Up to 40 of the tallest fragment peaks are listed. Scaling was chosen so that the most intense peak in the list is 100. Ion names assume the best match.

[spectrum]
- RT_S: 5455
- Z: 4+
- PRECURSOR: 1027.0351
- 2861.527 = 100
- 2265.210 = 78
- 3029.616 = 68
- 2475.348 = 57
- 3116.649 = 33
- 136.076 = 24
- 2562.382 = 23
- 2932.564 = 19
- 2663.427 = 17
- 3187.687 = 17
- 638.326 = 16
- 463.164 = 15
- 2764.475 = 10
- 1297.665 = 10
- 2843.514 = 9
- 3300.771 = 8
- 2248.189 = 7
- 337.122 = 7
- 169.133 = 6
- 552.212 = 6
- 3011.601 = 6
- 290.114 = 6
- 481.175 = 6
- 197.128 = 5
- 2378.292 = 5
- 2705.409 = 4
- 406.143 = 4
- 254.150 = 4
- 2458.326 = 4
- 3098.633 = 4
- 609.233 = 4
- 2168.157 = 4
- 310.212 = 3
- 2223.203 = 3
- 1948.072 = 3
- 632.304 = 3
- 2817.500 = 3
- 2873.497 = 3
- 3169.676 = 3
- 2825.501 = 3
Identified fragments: 2861.527 = y24 | 2265.210 = y18 | 3029.616 = y26 | 2475.348 = y20 | 3116.649 = y27 | 136.076 = Imm-Y | 2562.382 = y21 | 2932.564 = y25 | 2663.427 = y22 | 3187.687 = y28 | 638.326 = y6 | 463.164 = b4-H2O | 2764.475 = y23 | 1297.665 = y12 | 2843.514 = y24-H2O | 3300.771 = y29 | 2248.189 = y18-NH3 | 337.122 = b2 | 169.133 = int. PV-CO | 552.212 = b5 | 3011.601 = y26-H2O | 481.175 = b4 | 197.128 = int. PV | 2378.292 = y19 | 406.143 = b3-H2O | 254.150 = int. GPV | 2458.326 = y20-NH3 | 3098.633 = y27-H2O | 609.233 = b6 | 2168.157 = y17 | 310.212 = int. PVL | 1948.072 = y15 | 3169.676 = y28-H2O
Candidate sequences:
1. [Acetyl]-MYSGAGPVLASPAPTTSPIPGYAFK[TMTpro]PPPRPDFGTTGR	confident, 99%
Calculated monoisotopic mass: 4104.1104 Da | Matched intensity: 96% | Measured neutral mass: 4104.111 Da

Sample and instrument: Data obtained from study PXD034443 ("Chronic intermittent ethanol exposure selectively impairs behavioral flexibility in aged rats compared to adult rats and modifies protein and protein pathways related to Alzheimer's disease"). Source species: Rattus norvegicus. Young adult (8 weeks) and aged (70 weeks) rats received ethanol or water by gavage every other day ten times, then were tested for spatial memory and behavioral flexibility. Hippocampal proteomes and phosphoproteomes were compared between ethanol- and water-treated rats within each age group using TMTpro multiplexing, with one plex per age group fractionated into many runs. Conditions of this sample: material: hippocampus; time: young adult (8 weeks old at start); tmt mix: ethanol gavage and water gavage rats; fraction: 12. Enzyme: trypsin. Spectra from Q Exactive HF.